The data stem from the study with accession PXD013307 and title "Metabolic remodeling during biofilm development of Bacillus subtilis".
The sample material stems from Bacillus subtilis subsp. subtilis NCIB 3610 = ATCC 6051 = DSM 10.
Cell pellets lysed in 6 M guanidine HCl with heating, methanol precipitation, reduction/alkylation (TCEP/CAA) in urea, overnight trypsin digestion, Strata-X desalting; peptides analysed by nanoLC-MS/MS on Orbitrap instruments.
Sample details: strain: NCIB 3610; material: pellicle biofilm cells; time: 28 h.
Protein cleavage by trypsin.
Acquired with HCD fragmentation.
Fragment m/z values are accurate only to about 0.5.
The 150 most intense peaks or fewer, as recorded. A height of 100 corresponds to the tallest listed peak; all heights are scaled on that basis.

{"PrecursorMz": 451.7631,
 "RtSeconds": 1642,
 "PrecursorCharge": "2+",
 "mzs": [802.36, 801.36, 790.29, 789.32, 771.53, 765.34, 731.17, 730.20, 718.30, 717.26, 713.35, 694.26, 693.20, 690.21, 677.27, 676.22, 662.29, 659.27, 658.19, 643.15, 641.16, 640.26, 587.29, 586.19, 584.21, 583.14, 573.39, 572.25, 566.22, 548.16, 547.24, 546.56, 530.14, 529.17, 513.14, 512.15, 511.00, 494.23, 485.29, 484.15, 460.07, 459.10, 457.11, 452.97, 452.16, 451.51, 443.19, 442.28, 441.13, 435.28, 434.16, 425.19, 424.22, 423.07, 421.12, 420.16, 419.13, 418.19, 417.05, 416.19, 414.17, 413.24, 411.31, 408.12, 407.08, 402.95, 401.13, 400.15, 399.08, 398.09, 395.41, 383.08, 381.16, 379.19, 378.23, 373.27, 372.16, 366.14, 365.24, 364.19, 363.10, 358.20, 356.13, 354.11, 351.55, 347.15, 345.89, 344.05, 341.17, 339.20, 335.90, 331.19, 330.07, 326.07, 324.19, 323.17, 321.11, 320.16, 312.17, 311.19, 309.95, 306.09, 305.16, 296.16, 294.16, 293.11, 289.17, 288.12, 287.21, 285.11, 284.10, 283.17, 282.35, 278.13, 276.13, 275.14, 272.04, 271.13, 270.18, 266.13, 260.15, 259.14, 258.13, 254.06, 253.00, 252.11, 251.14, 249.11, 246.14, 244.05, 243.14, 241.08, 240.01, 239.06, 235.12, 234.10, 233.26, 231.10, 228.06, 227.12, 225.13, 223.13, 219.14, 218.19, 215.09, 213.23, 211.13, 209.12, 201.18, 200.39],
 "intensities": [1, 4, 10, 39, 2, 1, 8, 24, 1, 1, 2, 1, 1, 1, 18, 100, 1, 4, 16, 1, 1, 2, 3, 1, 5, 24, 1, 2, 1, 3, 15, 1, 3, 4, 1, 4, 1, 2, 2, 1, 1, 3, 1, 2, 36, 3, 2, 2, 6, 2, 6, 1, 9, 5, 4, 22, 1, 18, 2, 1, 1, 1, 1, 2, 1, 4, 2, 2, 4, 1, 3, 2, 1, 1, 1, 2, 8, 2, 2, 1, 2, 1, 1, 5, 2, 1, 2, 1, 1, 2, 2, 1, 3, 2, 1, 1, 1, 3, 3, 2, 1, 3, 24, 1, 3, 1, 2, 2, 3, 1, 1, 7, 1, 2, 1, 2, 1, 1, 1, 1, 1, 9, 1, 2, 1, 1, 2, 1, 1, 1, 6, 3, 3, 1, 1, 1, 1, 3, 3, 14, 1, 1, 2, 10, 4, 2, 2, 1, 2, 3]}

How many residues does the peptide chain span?
It contains 8 residues.

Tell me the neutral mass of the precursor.
901.512 Da, i.e. (m/z − 1.00728) × 2.

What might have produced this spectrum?
IIEELSAK
Assignment confidence: almost certain
Lower-ranked matches: n/a

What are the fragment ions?
218.19: y2
227.12: b2
305.16: y3
401.13: y4-17
418.19: y4
419.13: y4 iso1
485.29: b4
547.24: y5
548.16: y5 iso1
658.19: y6-18
676.22: y6
677.27: y6 iso1
789.32: y7
790.29: y7 iso1

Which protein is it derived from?
Protein DegV (degV, P32436), residues 243 to 250.

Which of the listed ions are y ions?
y2, y3, y4, y5, y6 and y7.